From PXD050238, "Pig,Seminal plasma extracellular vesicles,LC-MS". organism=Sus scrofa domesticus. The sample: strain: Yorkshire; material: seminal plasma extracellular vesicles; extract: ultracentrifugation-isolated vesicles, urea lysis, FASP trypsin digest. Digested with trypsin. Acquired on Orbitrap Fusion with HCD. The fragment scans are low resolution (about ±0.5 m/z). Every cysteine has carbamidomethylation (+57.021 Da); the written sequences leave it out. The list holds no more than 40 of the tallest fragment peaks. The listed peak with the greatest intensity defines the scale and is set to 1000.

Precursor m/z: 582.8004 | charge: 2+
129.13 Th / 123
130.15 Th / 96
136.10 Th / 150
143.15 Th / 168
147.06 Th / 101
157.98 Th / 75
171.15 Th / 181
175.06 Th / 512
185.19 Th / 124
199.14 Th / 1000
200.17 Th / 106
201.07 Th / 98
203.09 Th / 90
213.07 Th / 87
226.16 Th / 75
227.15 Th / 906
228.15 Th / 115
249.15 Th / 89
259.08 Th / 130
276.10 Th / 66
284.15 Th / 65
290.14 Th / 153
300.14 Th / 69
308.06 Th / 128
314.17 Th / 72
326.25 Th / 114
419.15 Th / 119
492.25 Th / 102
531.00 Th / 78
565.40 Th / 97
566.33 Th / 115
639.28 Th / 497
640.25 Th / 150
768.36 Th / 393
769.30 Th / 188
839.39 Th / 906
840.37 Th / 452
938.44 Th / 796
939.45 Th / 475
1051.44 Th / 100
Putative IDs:
1. LLVAEGYEDR, very high
Modified residues: none
Formula: C51H81N13O18
Error: +3.4 ppm
Matched intensity: 76%
Bond coverage: 8 of 9
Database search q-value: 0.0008
Precursor neutral mass: 1163.586 Da
Peaks accounted for: 199.14 is a2+, 227.15 is b2+, 839.39 is y7+, 938.44 is y8+, 175.06 is y1+, 639.28 is y5+, 939.45 is y8+ isotope, 840.37 is y7+ isotope, 768.36 is y6+, 769.30 is y6+ isotope, 290.14 is y2+, 136.10 is Y immonium, 640.25 is y5+ isotope, 419.15 is y3+, 326.25 is b3+, 1051.44 is y9+, 565.40 is b6-H2O+, 157.98 is y1-NH3+